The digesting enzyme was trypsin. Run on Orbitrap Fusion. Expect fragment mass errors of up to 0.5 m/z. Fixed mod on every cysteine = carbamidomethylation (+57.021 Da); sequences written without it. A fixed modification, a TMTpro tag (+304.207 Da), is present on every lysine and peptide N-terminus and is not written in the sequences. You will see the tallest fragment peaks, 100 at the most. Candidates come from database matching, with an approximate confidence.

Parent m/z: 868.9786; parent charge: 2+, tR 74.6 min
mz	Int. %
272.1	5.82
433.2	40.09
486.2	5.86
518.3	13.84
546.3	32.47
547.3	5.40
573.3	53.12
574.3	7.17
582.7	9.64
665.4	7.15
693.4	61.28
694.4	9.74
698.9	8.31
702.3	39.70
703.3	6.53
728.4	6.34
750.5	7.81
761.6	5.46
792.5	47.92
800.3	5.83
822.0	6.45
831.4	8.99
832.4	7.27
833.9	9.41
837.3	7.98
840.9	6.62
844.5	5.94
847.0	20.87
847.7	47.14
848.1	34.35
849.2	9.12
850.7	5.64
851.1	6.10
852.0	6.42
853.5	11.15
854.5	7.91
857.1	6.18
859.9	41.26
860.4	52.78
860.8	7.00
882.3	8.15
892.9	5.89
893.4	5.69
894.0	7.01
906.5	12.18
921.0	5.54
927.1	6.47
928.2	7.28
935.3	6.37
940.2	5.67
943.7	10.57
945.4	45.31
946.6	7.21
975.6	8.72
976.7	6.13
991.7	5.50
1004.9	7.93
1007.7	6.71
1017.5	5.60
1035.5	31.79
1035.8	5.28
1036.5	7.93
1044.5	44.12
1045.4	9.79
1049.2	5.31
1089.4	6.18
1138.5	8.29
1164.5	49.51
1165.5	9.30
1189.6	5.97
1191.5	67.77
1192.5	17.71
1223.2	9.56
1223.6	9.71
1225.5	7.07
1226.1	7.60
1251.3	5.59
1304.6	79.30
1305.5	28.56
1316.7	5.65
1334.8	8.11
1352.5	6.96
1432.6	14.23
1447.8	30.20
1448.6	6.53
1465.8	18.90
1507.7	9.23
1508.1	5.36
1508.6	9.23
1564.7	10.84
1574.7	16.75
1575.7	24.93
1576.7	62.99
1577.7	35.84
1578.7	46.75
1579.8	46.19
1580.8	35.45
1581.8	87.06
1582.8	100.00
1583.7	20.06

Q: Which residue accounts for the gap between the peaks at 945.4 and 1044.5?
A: A gap of 99.1 fits valine (V), residue mass 99.1.

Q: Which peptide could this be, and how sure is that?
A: QLFVNEESTIPR - 99%

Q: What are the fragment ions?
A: 272.1: y(2)+; 433.2: b(1)+; 486.2: y(4)+; 518.3: a(2)+; 546.3: b(2)+; 547.3: b(2)+ isotope; 573.3: y(5)+; 574.3: y(5)+ isotope; 665.4: a(3)+; 693.4: b(3)+; 694.4: b(3)+ isotope; 702.3: y(6)+; 703.3: y(6)+ isotope; 792.5: b(4)+; 831.4: y(7)+; 860.4: p-H2O++; 906.5: b(5)+; 945.4: y(8)+; 1017.5: b(6)-H2O+; 1035.5: b(6)+; 1044.5: y(9)+; 1045.4: y(9)+ isotope; 1164.5: b(7)+; 1165.5: b(7)+ isotope; 1191.5: y(10)+; 1192.5: y(10)+ isotope; 1223.6: a(8)+; 1304.6: y(11)+; 1305.5: y(11)+ isotope; 1334.8: b(9)-H2O+; 1352.5: b(9)+; 1465.8: b(10)+

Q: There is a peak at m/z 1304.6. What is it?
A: m/z 1304.6 is assigned as y(11)+, that is, the last 11 residues (LFVNEESTIPR), charge 1+.

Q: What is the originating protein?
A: Polymeric immunoglobulin receptor (PIGR, F6WY82), residues 343 to 354.